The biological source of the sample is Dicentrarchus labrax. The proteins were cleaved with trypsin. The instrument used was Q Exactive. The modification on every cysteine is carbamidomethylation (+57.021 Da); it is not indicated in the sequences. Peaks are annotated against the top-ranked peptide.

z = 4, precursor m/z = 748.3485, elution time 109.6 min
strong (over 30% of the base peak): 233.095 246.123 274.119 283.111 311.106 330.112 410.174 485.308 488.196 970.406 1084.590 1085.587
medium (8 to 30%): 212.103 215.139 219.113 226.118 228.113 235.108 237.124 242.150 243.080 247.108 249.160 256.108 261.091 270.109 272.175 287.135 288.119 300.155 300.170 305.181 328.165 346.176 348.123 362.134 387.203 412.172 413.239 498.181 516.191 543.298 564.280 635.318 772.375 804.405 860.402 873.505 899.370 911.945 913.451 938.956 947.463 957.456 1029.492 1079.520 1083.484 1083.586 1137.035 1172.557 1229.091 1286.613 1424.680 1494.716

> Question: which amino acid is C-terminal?
Lysine (K).

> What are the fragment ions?
233.095 → a2
243.080 → b2-H2O
261.091 → b2
270.109 → int(ADT-H2O)
287.135 → int(ANT)
288.119 → int(ADT)
300.155 → int(IAD)
305.181 → y3
330.112 → b3-H2O
348.123 → b3
387.203 → int(SWI)
516.191 → b4-H2O
564.280 → y5
635.318 → y6
772.375 → y7
804.405 → y15^2+
911.945 → y17^2+
938.956 → y18-NH3^2+
947.463 → y18^2+
957.456 → y9
1079.520 → y20^2+
1137.035 → y21^2+
1172.557 → y22^2+
1229.091 → y23^2+
1286.613 → y12
1494.716 → y14

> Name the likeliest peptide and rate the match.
{"EMSWIADTYANTIAHTDINAHACVTGK": 0.99}